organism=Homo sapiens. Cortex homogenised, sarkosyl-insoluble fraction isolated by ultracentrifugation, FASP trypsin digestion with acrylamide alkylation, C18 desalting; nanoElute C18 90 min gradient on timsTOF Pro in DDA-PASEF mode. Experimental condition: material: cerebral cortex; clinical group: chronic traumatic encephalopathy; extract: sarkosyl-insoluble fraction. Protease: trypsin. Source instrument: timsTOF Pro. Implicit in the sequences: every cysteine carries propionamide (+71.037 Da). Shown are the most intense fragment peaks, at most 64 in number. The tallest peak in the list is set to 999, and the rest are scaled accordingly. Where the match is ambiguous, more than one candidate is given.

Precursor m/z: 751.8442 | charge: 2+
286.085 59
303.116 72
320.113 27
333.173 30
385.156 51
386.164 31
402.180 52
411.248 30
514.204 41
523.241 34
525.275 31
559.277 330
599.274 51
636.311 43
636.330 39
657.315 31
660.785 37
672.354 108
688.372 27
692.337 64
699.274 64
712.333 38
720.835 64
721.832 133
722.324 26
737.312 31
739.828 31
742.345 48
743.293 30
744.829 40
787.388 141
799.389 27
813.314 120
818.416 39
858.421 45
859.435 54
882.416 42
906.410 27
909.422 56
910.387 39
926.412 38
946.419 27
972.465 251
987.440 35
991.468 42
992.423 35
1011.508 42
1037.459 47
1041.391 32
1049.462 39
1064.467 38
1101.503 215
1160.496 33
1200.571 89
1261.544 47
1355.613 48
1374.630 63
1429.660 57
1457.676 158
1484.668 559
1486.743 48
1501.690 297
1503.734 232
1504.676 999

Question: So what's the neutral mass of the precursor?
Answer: With 1.00728 as the proton mass, (m/z − 1.00728) × 2 = 1501.674 Da.

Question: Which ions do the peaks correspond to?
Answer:
y3: 333.173
y5: 559.277
y6: 672.354
y7: 787.388
y8: 858.421
y9: 972.465
y10: 1101.503
y11: 1200.571
y12: 1374.630
b2: 303.116
b3: 402.180
b2-NH3: 286.085
b3-NH3: 385.156
b4-NH3: 514.204
b6-NH3: 699.274
b7-H2O: 813.314
b8-H2O: 926.412

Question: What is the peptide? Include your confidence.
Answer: QCVENADLPEGEK (confident, 99%)

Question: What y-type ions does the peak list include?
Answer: y3, y5, y6, y7, y8, y9, y10, y11 and y12.

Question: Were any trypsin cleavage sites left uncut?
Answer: No site was missed.

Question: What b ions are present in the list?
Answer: b2 and b3.

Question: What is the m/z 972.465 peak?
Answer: The signal at m/z 972.465 corresponds to y9, namely the last 9 residues (NADLPEGEK), charge 1+.